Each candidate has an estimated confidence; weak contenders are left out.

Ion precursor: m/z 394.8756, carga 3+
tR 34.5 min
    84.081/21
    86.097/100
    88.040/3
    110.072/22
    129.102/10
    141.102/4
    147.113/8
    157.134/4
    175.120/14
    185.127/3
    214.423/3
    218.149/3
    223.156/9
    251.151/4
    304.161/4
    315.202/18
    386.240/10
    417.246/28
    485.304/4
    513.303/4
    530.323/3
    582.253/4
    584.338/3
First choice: HIDTDAILER
Certainty: 75%
Alternatives: HLDTDAILER, 25%
Observed mass: 1181.605 Da
Explained peaks under the best match:
    84.081/21 <none>
    86.097/100 <Imm-L/I>
    88.040/3 <Imm-D>
    110.072/22 <Imm-H>
    129.102/10 <none>
    141.102/4 <none>
    147.113/8 <none>
    157.134/4 <int AI-CO>
    175.120/14 <y(1)>
    185.127/3 <int AI>
    214.423/3 <none>
    218.149/3 <none>
    223.156/9 <a(2)>
    251.151/4 <b(2)>
    304.161/4 <y(2)>
    315.202/18 <none>
    386.240/10 <none>
    417.246/28 <y(3)>
    485.304/4 <none>
    513.303/4 <y(4)-NH3>
    530.323/3 <y(4)>
    582.253/4 <b(5)>
    584.338/3 <y(5)-NH3>

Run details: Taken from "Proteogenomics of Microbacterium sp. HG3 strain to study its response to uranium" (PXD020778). Biological source: Microbacterium sp. Proteins were proteolysed with trypsin. MS instrument: Q Exactive HF.